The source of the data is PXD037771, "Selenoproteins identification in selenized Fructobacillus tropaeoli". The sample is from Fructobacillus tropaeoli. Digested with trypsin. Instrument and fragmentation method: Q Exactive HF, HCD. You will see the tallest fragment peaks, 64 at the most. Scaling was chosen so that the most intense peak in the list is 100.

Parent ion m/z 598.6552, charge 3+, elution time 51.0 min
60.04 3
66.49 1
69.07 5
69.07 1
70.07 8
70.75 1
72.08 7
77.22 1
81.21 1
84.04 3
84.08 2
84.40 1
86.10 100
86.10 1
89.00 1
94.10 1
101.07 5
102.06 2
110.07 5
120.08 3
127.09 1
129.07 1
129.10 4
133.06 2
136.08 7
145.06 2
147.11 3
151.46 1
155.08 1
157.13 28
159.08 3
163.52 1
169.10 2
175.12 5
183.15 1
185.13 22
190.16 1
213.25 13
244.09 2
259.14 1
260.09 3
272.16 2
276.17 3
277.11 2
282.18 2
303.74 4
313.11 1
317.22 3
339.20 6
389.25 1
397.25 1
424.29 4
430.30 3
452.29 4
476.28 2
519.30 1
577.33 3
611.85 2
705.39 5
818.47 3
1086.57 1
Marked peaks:
175.12	y1+
276.17	y2+
389.25	y3+
476.28	y4+
577.33	y5+
705.39	y6+
818.47	y7+
611.85	y11++
185.13	b2+
272.16	b3+
259.14	y2-NH3+
157.13	a2+
127.09	int GP-CO
145.06	int SG
155.08	int GP
159.08	int AS
244.09	int DQ
260.09	int SGD
60.04	imm(S)
70.07	imm(P)
84.04	imm(Q-NH3)
86.10	imm(L/I)
101.07	imm(Q)
110.07	imm(H)
Leading candidate: IASGDQGPLHLQTSLTR
Posterior probability: 99%
PTMs: none
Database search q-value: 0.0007
Source protein: Chaperone protein DnaK (dnaK, A0ABN9YJH5)
Residues whose order the peaks leave open: I1-A2, G4-Q6, G7-H10